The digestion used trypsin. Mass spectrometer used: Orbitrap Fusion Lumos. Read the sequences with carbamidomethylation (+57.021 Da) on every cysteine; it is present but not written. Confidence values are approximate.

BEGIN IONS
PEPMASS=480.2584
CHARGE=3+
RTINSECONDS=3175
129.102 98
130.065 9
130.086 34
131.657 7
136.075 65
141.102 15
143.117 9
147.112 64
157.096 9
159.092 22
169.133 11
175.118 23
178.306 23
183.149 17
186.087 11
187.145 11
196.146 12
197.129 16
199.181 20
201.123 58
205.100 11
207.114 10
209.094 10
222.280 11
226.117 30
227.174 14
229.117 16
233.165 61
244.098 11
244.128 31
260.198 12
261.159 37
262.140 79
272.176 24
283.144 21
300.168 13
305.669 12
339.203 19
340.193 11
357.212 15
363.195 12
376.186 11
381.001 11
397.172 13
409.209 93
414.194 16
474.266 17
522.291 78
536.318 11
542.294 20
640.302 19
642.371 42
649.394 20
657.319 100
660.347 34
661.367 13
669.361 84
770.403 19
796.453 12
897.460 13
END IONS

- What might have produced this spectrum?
  DKLGQDLFLFN[Deamidated]K
Certainty: 0.99

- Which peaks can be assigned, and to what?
  129.102 [y1-H2O], 130.086 [y1-NH3], 147.112 [y1], 186.087 [int. GQ], 201.123 [int. DL-CO], 226.117 [b2-H2O], 229.117 [int. DL], 233.165 [int. LF-CO], 244.128 [b2], 261.159 [int. LF], 262.140 [y2], 339.203 [b3-H2O], 357.212 [b3], 376.186 [int. DLF], 409.209 [y3], 522.291 [y4], 542.294 [b5], 657.319 [b6], 669.361 [y5], 770.403 [b7]

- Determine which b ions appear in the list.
  b2, b3, b5, b6 and b7.

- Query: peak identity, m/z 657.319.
  The ion b6 accounts for m/z 657.319: the first 6 residues (DKLGQD), charge 1+.